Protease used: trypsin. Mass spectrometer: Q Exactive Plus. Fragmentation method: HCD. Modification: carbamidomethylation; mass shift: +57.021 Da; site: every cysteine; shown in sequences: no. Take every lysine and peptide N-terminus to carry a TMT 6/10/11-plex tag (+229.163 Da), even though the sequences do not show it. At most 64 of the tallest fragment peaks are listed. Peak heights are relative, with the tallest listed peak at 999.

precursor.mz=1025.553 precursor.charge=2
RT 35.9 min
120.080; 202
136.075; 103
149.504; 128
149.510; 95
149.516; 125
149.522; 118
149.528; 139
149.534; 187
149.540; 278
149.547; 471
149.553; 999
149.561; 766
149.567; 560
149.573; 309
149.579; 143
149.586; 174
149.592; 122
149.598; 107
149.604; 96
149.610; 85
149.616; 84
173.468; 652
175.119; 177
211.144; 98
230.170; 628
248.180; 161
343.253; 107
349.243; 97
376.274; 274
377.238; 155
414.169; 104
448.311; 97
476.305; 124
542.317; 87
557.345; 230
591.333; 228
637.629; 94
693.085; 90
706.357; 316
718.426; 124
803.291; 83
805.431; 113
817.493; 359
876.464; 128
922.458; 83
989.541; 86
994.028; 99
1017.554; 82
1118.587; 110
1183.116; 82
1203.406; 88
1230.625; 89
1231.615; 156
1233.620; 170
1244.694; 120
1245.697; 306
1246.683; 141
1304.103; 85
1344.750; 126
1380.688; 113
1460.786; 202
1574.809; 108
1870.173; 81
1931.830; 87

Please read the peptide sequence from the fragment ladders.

Precursor m/z 1025.553 at 2+ works out to 2049.091 Da neutral mass.

y ions, from the C-terminus, starting at water plus a proton (19.018):
y1 175.119: +156.101 = R
y(n) 557.345: +382.226 = an open gap
y(n) 817.493: +260.148 = a gap (could be F + L/I, in either order)
y(n) 1245.697: +428.204 = an open gap
y(n) 1344.750: +99.053 = V
y(n) 1574.809: +230.059 = a gap consistent with D + D
Going from the last y ion to the whole peptide (MH+): 475.29 = a gap (could be F + V, after taking off the terminal +229.16, in either order)

Start at 1.007 (a proton) and follow the b series from the N-terminus:
b1 377.238: +376.231 = F with the terminal +229.16
b2 476.305: +99.067 = V
b3 591.333: +115.028 = D
b4 706.357: +115.024 = D
b5 805.431: +99.074 = V
b6 876.464: +71.033 = A
b7 989.541: +113.077 = L/I
b8 1118.587: +129.046 = E
b9 1233.620: +115.033 = D
b10 1380.688: +147.068 = F

The complement of y 557.345 lies 113.07 from b 1380.688: L/I

Result: FVDDVALEDFL<gap 382.226>R, incomplete where a mass is shown. L is written for L/I.

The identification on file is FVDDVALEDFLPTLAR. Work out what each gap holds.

PTLA weighs 382.222, for the gap of 382.226.
Its calculated mass is 2049.099 Da, and the precursor gives 2049.091.

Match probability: 0.99
Fragment assignments: 120.080 F immonium | 175.119 y1 | 230.170 tag ion | 349.243 a1 | 377.238 b1 | 448.311 a2 | 476.305 b2 | 557.345 y5 | 591.333 b3 | 706.357 b4 | 805.431 b5 | 817.493 y7 | 876.464 b6 | 989.541 b7 | 1118.587 b8 | 1233.620 b9 | 1245.697 y11 | 1344.750 y12 | 1380.688 b10 | 1574.809 y14